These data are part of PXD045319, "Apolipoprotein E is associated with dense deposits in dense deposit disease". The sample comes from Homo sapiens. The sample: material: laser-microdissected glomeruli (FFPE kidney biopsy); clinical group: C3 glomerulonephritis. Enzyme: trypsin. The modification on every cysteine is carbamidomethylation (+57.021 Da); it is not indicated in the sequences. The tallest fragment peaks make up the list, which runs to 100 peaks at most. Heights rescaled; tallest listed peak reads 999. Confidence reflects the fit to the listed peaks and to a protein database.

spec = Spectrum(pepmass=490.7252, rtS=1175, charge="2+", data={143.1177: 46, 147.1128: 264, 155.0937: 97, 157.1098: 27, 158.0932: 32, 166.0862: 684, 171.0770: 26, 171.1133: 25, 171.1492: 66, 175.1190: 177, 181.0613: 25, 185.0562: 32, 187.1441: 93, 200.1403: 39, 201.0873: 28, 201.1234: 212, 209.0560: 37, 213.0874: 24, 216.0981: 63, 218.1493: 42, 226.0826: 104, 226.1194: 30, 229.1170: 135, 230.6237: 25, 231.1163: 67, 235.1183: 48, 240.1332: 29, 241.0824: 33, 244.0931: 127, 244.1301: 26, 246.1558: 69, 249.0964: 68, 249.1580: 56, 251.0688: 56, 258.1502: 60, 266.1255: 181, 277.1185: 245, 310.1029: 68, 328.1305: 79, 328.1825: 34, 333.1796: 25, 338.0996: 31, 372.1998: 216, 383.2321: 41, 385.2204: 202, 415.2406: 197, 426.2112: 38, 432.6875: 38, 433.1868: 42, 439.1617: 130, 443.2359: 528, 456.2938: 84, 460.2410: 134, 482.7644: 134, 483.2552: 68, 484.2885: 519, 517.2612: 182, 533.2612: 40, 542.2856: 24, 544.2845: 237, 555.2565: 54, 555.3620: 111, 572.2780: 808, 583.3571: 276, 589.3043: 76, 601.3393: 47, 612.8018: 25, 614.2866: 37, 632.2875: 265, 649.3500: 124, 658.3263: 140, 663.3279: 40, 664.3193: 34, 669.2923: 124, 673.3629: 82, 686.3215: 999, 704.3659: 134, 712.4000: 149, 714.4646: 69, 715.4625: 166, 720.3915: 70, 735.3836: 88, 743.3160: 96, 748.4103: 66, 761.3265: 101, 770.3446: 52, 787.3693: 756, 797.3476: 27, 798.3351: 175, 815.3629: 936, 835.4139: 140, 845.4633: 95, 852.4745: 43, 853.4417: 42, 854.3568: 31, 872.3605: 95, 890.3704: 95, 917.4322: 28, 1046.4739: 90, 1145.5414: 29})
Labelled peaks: 166.0862 y1 +F, 372.1998 b3 +RTN, 443.2359 b4 +A, 572.2780 b5 +E, 686.3215 b6 +N, 815.3629 b7 +E, 277.1185 y2-H2O, 426.2112 b4-NH3, 555.2565 b5-NH3, 669.2923 b6-NH3, 797.3476 b7-H2O, 798.3351 b7-NH3, 415.2406 a4, 544.2845 a5, 658.3263 a6, 787.3693 a7
Peptide: RTNAENEF
Est. probability: 0.98
Precursor error: -0.1 ppm
Share of listed intensity explained: 46%
Bonds covered: 5 of 7
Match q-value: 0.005
Taxon: Homo sapiens
Neutral mass: 979.436 Da
Order not fixed by the main ion series: R1-N3